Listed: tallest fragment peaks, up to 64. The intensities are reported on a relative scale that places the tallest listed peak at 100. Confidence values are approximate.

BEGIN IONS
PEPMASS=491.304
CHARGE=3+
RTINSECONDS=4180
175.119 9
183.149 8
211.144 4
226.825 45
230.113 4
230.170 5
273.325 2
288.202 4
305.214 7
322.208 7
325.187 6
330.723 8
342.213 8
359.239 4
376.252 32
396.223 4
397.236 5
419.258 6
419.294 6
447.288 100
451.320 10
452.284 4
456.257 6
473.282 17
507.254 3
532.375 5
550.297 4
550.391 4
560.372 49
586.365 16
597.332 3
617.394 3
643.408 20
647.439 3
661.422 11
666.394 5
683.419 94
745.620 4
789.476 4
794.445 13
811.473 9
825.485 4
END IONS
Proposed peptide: [TMTpro]-AALTQPLNALR
Probability correct: 0.99
Next best: nothing close
Chemical formula: C59[13C]7H115N17[15N]2O18; Theoretical neutral mass: 1470.8843 Da; Matched intensity: 79%; Cleavages seen: 10 of 10; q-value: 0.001; Order not fixed by the main ion series: none
Peak identities:
mz,ion
175.119,y(1)
288.202,y(2)
359.239,y(3)
473.282,y(4)
586.365,y(5)
683.419,y(6)
342.213,y(6)²⁺
811.473,y(7)
376.252,b(1)
447.288,b(2)
560.372,b(3)
661.422,b(4)
789.476,b(5)
456.257,y(4)-NH3
666.394,y(6)-NH3
794.445,y(7)-NH3
643.408,b(4)-H2O
419.294,a(2)
532.375,a(3)
183.149,internal-PL-CO
211.144,internal-PL
230.113,internal-TQ
325.187,internal-PLN
396.223,internal-PLNA
305.214,tag ion

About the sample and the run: Protease for the digest: trypsin. Acquisition was done on Orbitrap Fusion Lumos.